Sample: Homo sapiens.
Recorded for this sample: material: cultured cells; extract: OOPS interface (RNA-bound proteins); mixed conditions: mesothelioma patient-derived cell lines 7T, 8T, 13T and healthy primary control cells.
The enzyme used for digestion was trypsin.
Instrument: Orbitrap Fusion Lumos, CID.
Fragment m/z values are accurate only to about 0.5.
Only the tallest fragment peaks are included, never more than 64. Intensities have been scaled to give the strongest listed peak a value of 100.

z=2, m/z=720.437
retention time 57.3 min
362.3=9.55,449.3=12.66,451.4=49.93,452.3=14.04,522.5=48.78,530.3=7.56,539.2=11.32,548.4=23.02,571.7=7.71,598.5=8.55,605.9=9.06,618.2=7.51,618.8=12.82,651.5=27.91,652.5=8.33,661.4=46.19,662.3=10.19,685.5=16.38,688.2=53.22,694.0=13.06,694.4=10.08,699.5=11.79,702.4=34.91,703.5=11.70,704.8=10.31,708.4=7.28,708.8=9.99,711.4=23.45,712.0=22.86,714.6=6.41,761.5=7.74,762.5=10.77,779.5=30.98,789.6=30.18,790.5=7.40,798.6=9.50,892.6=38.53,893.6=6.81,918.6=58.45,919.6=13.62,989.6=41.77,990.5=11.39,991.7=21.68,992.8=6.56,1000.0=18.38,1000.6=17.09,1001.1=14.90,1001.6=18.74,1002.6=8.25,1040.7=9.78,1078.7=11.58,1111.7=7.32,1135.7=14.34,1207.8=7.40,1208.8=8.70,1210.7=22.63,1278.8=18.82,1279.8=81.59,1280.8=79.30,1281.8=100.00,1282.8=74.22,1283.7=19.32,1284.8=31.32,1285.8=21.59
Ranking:
- [+304.2071]-GSVLQEAK[+304.2071] (confidence 99%)
Molecular formula: C51[13C]14H112N12[15N]4O19 | Theoretical neutral mass: 1438.8641 Da | Share of listed intensity explained: 40% | Bonds covered: 7 of 7
Assignments:
362.3	b1
449.3	b2
451.4	y1
452.3	y1 iso1
522.5	y2
530.3	b3-H2O
548.4	b3
651.5	y3
652.5	y3 iso1
661.4	b4
662.3	b4 iso1
711.4	parent-H2O++
762.5	y4-NH3
779.5	y4
789.6	b5
790.5	b5 iso1
892.6	y5
893.6	y5 iso1
918.6	b6
919.6	b6 iso1
989.6	b7
990.5	b7 iso1
991.7	y6
992.8	y6 iso1
1078.7	y7